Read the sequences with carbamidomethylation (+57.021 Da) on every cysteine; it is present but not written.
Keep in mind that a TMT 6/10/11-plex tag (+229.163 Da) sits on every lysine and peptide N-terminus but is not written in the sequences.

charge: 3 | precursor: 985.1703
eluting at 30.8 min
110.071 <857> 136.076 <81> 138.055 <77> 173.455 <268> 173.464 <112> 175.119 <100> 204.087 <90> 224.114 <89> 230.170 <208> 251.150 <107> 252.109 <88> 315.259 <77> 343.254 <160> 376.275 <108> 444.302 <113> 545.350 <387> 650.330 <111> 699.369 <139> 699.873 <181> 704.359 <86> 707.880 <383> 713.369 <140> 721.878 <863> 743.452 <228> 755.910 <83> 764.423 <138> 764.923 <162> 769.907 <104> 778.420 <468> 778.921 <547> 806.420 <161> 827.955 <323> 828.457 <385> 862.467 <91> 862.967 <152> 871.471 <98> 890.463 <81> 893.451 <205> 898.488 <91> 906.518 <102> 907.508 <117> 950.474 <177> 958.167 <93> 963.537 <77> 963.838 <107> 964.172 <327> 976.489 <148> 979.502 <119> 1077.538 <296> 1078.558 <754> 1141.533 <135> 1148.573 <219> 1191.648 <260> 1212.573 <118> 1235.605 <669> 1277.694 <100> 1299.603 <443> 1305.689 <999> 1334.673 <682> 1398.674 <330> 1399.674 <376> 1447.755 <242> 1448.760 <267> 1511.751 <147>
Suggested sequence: LTTPTYGDLNHLVSATM[Oxidation]SGVTTCLR
Confidence in the match: 99%
PTMs: oxidation on M17; Chemical formula: C123[13C]4H210N33[15N]O42S2; Calculated monoisotopic mass: 2952.4888 Da; Mass error: +0.1 ppm; Backbone bonds with an ion: 18 of 24; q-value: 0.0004; Measured neutral mass: 2952.489 Da
Peak labels: 110.071: H immonium, 136.076: Y immonium, 175.119: y1, 224.114: internal NH-CO, 230.170: whole tag, 251.150: internal HL, 252.109: internal NH, 315.259: a1, 343.254: b1, 444.302: b2, 545.350: b3, 650.330: y5, 713.369: b11-NH3++, 721.878: b11++, 743.452: b5, 769.907: b12-NH3++, 778.420: b12++, 778.921: b12++ M+1, 806.420: y7, 827.955: b13++, 828.457: b13++ M+1, 862.467: b14-H2O++, 862.967: b14-H2O++ M+1, 871.471: b14++, 893.451: y8, 906.518: b6, 963.537: b7, 963.838: prec-CH4SO+++, 964.172: prec-CH4SO+++ M+1, 976.489: y9-CH4SO, 979.502: prec-NH3+++, 1077.538: y10-CH4SO, 1078.558: b8, 1141.533: y10, 1148.573: y11-CH4SO, 1191.648: b9, 1212.573: y11, 1235.605: y12-CH4SO, 1277.694: a10, 1299.603: y12, 1305.689: b10, 1334.673: y13-CH4SO, 1398.674: y13, 1399.674: y13 M+1, 1447.755: y14-CH4SO, 1448.760: y14-CH4SO M+1, 1511.751: y14

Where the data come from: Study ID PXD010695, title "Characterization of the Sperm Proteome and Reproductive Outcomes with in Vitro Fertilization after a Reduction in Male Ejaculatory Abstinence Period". Taxon: Homo sapiens. The sample: material: sperm from semen; clinical group: normal. Proteins were proteolysed with trypsin. Mass spectrometer Orbitrap Fusion, fragmentation HCD.